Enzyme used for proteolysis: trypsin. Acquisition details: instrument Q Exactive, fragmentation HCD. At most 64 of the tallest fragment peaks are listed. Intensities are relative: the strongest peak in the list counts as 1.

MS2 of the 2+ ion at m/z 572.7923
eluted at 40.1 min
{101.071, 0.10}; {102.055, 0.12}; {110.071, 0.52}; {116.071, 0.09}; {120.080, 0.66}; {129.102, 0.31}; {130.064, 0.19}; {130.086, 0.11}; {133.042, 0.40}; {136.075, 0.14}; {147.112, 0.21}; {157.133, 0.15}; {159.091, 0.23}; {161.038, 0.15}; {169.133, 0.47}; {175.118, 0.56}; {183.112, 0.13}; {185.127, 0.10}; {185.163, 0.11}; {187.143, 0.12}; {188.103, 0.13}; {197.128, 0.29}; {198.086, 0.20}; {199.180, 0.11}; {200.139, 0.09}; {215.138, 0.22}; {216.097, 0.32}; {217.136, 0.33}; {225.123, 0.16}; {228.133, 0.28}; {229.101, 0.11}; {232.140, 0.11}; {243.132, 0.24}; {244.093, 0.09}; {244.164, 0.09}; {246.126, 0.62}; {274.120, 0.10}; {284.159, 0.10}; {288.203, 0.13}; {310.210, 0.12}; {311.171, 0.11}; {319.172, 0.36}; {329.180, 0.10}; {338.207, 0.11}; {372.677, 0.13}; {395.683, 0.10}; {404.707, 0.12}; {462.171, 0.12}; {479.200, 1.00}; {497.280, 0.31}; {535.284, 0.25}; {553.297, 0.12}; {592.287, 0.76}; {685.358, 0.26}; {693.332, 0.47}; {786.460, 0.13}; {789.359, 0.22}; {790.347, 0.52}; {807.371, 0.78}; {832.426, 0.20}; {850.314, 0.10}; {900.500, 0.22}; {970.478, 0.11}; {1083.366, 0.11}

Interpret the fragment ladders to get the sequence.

The precursor, m/z 572.7923 with charge state 2+, has neutral mass 1143.570 Da.

y-ion ladder, read starting at the C-terminus, from H2O plus a proton (19.018):
y1 175.118: +156.100 = R
y2 232.140: +57.022 = G
y3 319.172: +87.032 = S
y4 479.200: +160.028 = C(+57.02)
y5 592.287: +113.087 = L/I
y6 693.332: +101.045 = T
y7 807.371: +114.039 = N
What remains between the final y ion and the whole peptide (MH+)? 337.21 = a gap, left open

Here is the b series, read from the N-terminus and starting from a proton (1.007):
b 225.123: +224.116 = a gap, left open
b 338.207: +113.084 = L/I
b 553.297: +215.090 = tentatively N + T, or Q + S, order unknown

Combined: [gap 224.116]LNTLC(+57.02)SGR. These steps give only the mass of each gap. L = Leu or Ile.

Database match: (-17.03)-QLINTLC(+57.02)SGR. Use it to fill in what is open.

224.116: (-17.03)-QL, 224.116 by calculation
Its calculated mass is 1143.571 Da, and the precursor gives 1143.570.

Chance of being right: 0.99
Assigned peaks:
101.071 → Q immonium
133.042 → C(cam) immonium
175.118 → y1
197.128 → a2
225.123 → b2
232.140 → y2
310.210 → a3
311.171 → int INT-H2O
319.172 → y3
329.180 → int INT
338.207 → b3
462.171 → y4-NH3
479.200 → y4
535.284 → b5-H2O
553.297 → b5
592.287 → y5
693.332 → y6
789.359 → y7-H2O
790.347 → y7-NH3
807.371 → y7